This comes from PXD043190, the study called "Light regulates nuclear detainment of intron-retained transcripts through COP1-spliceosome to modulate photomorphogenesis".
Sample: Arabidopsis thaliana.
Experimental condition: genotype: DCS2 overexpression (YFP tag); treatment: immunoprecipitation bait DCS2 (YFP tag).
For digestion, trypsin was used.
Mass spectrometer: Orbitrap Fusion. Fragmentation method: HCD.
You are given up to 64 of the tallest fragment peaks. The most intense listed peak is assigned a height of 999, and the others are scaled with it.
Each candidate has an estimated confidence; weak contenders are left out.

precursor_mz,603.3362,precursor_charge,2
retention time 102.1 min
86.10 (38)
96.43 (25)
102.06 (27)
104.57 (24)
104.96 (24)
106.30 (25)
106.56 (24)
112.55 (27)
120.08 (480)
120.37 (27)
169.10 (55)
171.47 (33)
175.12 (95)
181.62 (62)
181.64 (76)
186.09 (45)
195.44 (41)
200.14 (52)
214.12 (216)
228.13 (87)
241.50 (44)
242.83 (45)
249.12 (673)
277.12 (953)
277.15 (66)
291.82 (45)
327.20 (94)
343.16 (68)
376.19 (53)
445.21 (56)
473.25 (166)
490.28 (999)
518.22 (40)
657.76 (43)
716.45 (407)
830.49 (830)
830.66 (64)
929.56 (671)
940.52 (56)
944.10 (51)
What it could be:
* FEVNIIPAFR: 99%
Modified residues: none | Molecular formula: C58H88N14O14 | Theoretical neutral mass: 1204.6604 Da | Error: -2.2 ppm | Matched intensity: 86% | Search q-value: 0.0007 | Residues the ladder does not order: F1-E2, P7-F9
Matched peaks:
86.10 (38) immonium L/I
96.43 (25) unassigned
102.06 (27) immonium E
104.57 (24) unassigned
104.96 (24) unassigned
106.30 (25) unassigned
106.56 (24) unassigned
112.55 (27) unassigned
120.08 (480) immonium F
120.37 (27) unassigned
169.10 (55) internal PA
171.47 (33) unassigned
175.12 (95) y1
181.62 (62) unassigned
181.64 (76) unassigned
186.09 (45) unassigned
195.44 (41) unassigned
200.14 (52) internal NI-CO
214.12 (216) internal VN
228.13 (87) internal NI
241.50 (44) unassigned
242.83 (45) unassigned
249.12 (673) a2
277.12 (953) b2
277.15 (66) unassigned
291.82 (45) unassigned
327.20 (94) internal VNI
343.16 (68) internal EVN
376.19 (53) b3
445.21 (56) unassigned
473.25 (166) y4-NH3
490.28 (999) y4
518.22 (40) unassigned
657.76 (43) unassigned
716.45 (407) y6
830.49 (830) y7
830.66 (64) unassigned
929.56 (671) y8
940.52 (56) unassigned
944.10 (51) unassigned